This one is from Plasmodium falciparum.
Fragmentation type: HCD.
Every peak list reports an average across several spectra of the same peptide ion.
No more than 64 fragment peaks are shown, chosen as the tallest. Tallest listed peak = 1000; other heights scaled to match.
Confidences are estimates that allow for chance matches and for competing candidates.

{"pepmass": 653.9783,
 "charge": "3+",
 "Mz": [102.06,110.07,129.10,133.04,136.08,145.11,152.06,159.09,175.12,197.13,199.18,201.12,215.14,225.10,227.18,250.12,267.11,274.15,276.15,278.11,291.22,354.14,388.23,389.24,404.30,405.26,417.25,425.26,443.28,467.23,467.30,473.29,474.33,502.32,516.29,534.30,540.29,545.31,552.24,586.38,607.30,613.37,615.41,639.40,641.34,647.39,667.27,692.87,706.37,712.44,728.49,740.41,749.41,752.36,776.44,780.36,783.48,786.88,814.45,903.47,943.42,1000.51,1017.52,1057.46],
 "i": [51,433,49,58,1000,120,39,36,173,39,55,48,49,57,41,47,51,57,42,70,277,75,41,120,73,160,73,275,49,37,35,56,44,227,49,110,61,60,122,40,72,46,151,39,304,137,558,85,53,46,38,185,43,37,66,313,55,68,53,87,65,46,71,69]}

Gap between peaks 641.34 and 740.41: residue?
Observed difference: 99.07. Matching residue: valine (V). Residue mass: 99.07.

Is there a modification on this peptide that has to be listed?
Yes, it carries an iTRAQ 4-plex tag on the N-terminus.

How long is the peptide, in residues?
It contains 14 residues.

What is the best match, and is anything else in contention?
[iTRAQ4plex]-EYDDLYNYVTDHLR (prob. 0.99)

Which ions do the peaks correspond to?
136.08 immonium Y; 667.27 b4+; 110.07 immonium H; 780.36 b5+; 641.34 y5+; 425.26 y3+; 740.41 y6+; 175.12 y1+; 552.24 b3+; 145.11 intact tag; 903.47 y7+; 354.14 internal TDH; 1017.52 y8+; 278.11 internal YN; 1057.46 b7+; 943.42 b6+; 540.29 y4+; 274.15 b1+; 102.06 immonium E; 201.12 internal VT; 250.12 internal YN-CO; 752.36 a5+; 467.23 internal TDHL

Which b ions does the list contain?
b1, b3, b4, b5, b6 and b7.

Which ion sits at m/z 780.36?
The signal at m/z 780.36 corresponds to b5+, namely the first 5 residues (EYDDL), charge 1+.

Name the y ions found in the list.
y1, y3, y4, y5, y6, y7 and y8.